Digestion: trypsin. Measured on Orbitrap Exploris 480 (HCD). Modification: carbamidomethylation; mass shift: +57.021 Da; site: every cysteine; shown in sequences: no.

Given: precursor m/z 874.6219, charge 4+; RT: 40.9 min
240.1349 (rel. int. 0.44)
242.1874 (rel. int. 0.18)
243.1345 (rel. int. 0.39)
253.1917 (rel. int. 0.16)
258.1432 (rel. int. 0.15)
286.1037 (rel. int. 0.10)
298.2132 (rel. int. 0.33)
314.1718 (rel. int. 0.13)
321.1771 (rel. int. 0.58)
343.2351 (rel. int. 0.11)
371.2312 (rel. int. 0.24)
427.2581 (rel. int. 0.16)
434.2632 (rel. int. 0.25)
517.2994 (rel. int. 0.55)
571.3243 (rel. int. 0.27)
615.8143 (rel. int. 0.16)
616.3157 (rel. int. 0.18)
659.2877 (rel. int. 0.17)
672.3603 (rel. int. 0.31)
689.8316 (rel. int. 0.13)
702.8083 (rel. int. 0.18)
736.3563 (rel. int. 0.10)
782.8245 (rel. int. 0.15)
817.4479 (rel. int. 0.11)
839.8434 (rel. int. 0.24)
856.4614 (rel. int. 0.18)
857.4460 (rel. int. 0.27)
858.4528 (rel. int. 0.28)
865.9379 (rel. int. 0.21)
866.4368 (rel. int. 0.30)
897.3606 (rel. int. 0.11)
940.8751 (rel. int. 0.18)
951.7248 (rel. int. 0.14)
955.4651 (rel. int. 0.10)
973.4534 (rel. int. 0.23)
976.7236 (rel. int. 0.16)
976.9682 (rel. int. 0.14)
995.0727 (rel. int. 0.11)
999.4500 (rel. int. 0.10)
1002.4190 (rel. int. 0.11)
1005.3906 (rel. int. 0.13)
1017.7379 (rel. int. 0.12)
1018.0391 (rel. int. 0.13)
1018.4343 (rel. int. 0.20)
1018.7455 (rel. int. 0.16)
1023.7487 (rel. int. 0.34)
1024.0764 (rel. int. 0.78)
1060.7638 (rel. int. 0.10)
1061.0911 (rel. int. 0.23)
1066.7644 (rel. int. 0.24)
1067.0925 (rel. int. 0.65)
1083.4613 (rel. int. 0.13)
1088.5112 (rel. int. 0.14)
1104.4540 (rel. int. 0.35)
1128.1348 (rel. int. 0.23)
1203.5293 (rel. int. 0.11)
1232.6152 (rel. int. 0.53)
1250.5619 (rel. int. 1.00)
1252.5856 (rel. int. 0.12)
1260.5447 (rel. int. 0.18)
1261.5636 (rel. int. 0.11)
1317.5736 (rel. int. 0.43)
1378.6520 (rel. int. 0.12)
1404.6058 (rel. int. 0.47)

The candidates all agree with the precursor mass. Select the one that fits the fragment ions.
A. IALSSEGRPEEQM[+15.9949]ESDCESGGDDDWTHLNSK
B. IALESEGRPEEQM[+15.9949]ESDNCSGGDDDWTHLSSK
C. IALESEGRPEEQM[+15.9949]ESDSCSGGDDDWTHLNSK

B, peptide IALESEGRPEEQM[+15.9949]ESDNCSGGDDDWTHLSSK. Tally of matched b and y ions: 4 for A, 25 for B and 12 for C.

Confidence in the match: near certain
Matched peaks: 243.1345 internal LE, 298.2132 b3, 314.1718 internal ALE, 321.1771 y3, 427.2581 b4, 434.2632 y4, 571.3243 y5, 659.2877 y12^2, 672.3603 y6, 702.8083 y13^2, 782.8245 y14^2, 839.8434 y15^2, 856.4614 b8, 858.4528 y7, 897.3606 y16^2, 940.8751 y17^2, 951.7248 y25^3, 955.4651 y8-H2O, 1005.3906 y18^2, 1023.7487 y27^3, 1024.0764 y27^3 M+1, 1066.7644 y28^3, 1067.0925 y28^3 M+1, 1088.5112 y9, 1104.4540 y29^3, 1128.1348 y30^3, 1203.5293 y10, 1260.5447 y11, 1317.5736 y12, 1404.6058 y13